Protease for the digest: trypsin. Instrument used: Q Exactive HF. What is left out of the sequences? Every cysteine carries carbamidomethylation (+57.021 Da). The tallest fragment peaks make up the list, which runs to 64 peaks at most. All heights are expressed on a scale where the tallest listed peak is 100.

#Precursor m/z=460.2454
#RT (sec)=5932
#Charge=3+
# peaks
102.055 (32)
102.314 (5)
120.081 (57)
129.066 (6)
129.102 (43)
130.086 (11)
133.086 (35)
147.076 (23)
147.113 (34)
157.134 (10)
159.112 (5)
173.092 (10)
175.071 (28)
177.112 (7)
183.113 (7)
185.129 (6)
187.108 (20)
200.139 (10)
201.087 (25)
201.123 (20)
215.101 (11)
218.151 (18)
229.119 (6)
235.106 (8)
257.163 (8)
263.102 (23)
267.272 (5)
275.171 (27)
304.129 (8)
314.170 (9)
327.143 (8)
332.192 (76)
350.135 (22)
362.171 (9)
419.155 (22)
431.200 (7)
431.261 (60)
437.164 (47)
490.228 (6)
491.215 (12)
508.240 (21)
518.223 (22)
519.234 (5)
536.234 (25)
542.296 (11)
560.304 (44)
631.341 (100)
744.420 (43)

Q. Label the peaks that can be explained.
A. [(147.11, "y1 +K"), (218.15, "y2 +A"), (275.17, "y3 +G"), (332.19, "y4 +G"), (431.26, "y5 +V"), (560.30, "y6 +E"), (631.34, "y7 +A"), (744.42, "y8 +L"), (175.07, "b2 +SS"), (437.16, "b4 +FD"), (536.23, "b5 +V"), (129.10, "y1-18"), (130.09, "y1-17"), (200.14, "y2-18"), (201.12, "y2-17"), (257.16, "y3-18"), (542.30, "y6-18"), (304.13, "b3-18"), (419.16, "b4-18"), (518.22, "b5-18"), (147.08, "a2"), (508.24, "a5"), (129.07, "int GA"), (157.13, "int LA-28"), (173.09, "int AE-28"), (185.13, "int LA"), (187.11, "int DV-28"), (201.09, "int AE"), (215.10, "int DV"), (229.12, "int EV"), (235.11, "int SF"), (263.10, "int FD"), (314.17, "int DVV"), (350.14, "int SFD"), (362.17, "int FDV"), (102.06, "imm(E)"), (120.08, "imm(F)"), (519.23, "b5-18 isotope")]

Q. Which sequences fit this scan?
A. SSFDVVLAEVGGAK (almost certain, 99%)